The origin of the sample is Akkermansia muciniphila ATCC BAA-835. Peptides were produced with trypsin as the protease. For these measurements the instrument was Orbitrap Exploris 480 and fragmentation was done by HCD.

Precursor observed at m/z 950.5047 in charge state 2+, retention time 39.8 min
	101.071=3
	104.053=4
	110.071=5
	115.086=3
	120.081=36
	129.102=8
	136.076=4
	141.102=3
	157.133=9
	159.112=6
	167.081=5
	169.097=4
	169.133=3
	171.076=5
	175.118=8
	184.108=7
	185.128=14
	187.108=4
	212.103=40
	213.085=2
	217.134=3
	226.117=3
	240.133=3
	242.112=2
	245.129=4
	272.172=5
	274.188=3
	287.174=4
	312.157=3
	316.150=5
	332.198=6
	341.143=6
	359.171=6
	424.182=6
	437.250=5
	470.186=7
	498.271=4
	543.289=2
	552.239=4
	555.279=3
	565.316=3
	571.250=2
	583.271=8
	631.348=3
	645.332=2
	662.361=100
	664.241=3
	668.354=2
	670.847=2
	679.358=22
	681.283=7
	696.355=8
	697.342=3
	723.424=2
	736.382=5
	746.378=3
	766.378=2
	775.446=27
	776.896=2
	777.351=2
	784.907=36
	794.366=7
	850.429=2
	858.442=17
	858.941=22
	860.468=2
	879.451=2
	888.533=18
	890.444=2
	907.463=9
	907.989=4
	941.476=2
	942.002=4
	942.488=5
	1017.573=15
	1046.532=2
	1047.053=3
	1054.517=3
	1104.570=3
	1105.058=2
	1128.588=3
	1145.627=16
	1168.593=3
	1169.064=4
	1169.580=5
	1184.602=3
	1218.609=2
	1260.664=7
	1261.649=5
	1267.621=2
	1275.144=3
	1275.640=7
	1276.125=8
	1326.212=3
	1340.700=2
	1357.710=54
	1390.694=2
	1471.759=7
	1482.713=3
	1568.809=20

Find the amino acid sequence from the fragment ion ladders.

At charge 2+, a precursor m/z of 950.5047 gives a neutral mass of 1898.995 Da.

Start at 19.018 (water plus a proton) and follow the y series from the C-terminus:
y1 175.118: +156.100 = R
y2 274.188: +99.070 = V
y3 437.250: +163.062 = Y
y(n) 565.316: +128.066 = a gap (could be Q, or A + G, in either order)
y(n) 662.361: +97.045 = P
y(n) 775.446: +113.085 = L/I
y(n) 888.533: +113.087 = L/I
y(n) 1017.573: +129.040 = E
y(n) 1145.627: +128.054 = Q
y(n) 1260.664: +115.037 = D
y(n) 1357.710: +97.046 = P
y(n) 1471.759: +114.049 = N
y(n) 1568.809: +97.050 = P
Gap between the last y ion and the whole peptide (MH+): 331.19 = a gap that this step does not resolve

b ions in order from the N-terminus, measured from a proton (1.007):
b2 185.128: +184.121 = a gap (could be A + L/I, in either order)
b3 332.198: +147.070 = F
b5 543.289: +211.091 = a gap (could be N + P, in either order)

Result: <gap 184.121>FPNPDQELLP<gap 128.066>YVR, incomplete where a mass is shown. Read L as L or I.

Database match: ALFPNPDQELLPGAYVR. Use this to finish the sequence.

- AL: calculated 184.121, observed 184.121
- GA: calculated 128.059, observed 128.066
Peptide mass: 1898.989 Da (calculated).

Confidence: confident
Ions assigned:
immonium Q: 101.071
immonium F: 120.081
immonium Y: 136.076
a2: 157.133
y1: 175.118
internal-PN-CO: 184.108
b2: 185.128
internal-PN: 212.103
internal-PD: 213.085
internal-FP-CO: 217.134
internal-PGA: 226.117
internal-FP: 245.129
y2: 274.188
b3: 332.198
internal-PDQ: 341.143
internal-FPN: 359.171
internal-PNPD: 424.182
y3: 437.250
internal-PDQE: 470.186
b5: 543.289
internal-PNPDQ: 552.239
y5: 565.316
internal-PDQEL: 583.271
y6-NH3: 645.332
y6: 662.361
y12-NH3++: 670.847
y12++: 679.358
internal-PNPDQE: 681.283
internal-PDQELL: 696.355
y13++: 736.382
y7: 775.446
y14++: 784.907
y15++: 858.442
y15++ 13C: 858.941
y8: 888.533
y9: 1017.573
y10: 1145.627
y11: 1260.664
y12: 1357.710
y13: 1471.759
y14: 1568.809